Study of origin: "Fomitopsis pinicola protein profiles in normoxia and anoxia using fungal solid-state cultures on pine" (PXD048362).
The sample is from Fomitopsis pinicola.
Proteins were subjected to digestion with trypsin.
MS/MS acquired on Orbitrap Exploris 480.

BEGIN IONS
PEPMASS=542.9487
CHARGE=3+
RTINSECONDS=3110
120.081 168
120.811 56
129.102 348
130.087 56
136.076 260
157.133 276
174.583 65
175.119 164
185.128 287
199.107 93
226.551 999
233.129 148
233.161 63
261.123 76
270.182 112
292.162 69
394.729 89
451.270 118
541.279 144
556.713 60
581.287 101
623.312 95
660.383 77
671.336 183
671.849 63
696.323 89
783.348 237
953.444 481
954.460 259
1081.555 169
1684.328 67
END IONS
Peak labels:
175.119: y(1)
581.287: y(4)
696.323: y(5)
783.348: y(6)
953.444: y(8)
1081.555: y(9)
541.279: y(9)++
671.336: y(11)++
185.128: b(2)
157.133: a(2)
199.107: internal TP
233.129: internal PY-CO
261.123: internal PY
120.081: Imm-F
136.076: Imm-Y
Proposed peptides:
- LATPYKGISDC(cam)FVR, 0.99
Modified residues: carbamidomethylation on C11
Calculated mass: 1625.8236 Da
Bond coverage: 8 of 13
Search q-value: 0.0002
From protein: ADP/ATP translocase (FOMPIDRAFT_1022048, S8EI11)
Residues whose order the peaks leave open: L1-A2, P4-Y5, G7-I8, C11-V13